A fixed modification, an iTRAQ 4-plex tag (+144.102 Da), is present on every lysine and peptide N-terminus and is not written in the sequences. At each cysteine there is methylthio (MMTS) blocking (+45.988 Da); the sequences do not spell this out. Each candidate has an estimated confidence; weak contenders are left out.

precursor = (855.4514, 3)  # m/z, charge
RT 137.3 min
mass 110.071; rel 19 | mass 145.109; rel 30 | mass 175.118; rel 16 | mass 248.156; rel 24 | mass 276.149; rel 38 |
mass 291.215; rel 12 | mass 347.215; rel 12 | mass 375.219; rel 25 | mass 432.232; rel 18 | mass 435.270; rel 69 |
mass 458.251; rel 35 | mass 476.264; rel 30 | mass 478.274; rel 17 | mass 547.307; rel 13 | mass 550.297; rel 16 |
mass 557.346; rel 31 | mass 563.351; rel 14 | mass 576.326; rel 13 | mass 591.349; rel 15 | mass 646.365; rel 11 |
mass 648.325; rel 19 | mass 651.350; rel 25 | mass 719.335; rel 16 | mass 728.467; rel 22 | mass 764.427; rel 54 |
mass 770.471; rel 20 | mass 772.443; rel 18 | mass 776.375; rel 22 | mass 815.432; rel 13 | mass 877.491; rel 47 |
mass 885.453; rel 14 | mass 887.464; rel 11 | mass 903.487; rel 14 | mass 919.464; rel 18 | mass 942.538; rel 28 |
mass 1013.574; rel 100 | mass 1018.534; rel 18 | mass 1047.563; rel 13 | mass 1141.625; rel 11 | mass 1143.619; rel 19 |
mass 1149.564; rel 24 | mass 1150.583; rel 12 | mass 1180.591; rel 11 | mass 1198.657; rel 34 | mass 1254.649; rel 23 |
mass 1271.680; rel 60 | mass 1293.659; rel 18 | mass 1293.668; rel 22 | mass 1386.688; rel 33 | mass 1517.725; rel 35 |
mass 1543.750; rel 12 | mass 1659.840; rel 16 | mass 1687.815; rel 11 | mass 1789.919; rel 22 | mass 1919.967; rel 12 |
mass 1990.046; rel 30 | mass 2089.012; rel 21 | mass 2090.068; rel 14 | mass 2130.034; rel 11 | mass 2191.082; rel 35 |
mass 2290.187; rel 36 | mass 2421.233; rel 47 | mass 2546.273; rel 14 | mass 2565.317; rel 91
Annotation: 110.071 (Imm-H), 145.109 (tag ion), 175.118 (y1), 248.156 (a1), 276.149 (b1), 375.219 (b2), 435.270 (y3), 458.251 (b3-H2O), 476.264 (b3), 550.297 (y4), 646.365 (b5), 651.350 (y5), 764.427 (y6), 1143.619 (y9), 1254.649 (y10-NH3), 1271.680 (y10), 1293.668 (b9), 1386.688 (y11), 1517.725 (y12), 1659.840 (a12), 1687.815 (b12), 1789.919 (y13), 1990.046 (y15)
Ranking: {"MVTVAEKMDQEHILTDFLR": "secure"}
Modifications: only the fixed ones
Molecular formula: C107[13C]6H186N28[15N]2O33S2
Mass error: -2.3 ppm
Intensity explained: 41%
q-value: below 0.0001
Protein match: DUF1641 domain-containing protein (DN052_09355, A0A2W1K283)
Residues: 138-156

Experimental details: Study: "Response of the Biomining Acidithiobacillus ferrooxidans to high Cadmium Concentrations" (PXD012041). The biological material was derived from Acidithiobacillus ferrooxidans ATCC 53993. Recorded for this sample: strain: ATCC 53993; material: cells; itraq mix: control (114), adapted to 100 mM CdSO4 (115), 60 min shock in 75 mM CdSO4 (116). Protease for the digest: trypsin. Spectra from TripleTOF 5600.